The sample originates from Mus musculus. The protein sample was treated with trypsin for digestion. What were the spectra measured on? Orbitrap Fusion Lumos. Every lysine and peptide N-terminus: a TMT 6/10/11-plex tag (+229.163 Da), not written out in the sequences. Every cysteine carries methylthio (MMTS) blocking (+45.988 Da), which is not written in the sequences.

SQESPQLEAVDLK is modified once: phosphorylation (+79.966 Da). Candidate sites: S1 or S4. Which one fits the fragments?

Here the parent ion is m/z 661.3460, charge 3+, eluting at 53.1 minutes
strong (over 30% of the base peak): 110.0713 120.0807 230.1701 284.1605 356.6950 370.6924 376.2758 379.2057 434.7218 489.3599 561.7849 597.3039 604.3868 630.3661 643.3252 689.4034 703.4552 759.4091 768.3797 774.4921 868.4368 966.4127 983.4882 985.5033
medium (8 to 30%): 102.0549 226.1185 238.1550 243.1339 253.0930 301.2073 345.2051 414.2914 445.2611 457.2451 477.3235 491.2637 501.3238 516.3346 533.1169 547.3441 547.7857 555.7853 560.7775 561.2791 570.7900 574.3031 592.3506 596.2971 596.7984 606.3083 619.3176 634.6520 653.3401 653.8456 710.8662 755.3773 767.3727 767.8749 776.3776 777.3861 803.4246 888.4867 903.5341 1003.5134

The site is S4: SQES(ph)PQLEAVDLK. The modification must be on S4, not on S1, to fit b2 at 445.2611 and b3 at 574.3031.

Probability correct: 99%
Assigned peaks: y1 (376.2758) | y2 (489.3599) | y3 (604.3868) | y4 (703.4552) | y5 (774.4921) | y6 (903.5341) | b2 (445.2611) | b3 (574.3031) | b6 (966.4127) | b4-98 (643.3252) | b6-98 (868.4368) | E immonium (102.0549) | cleaved tag (230.1701)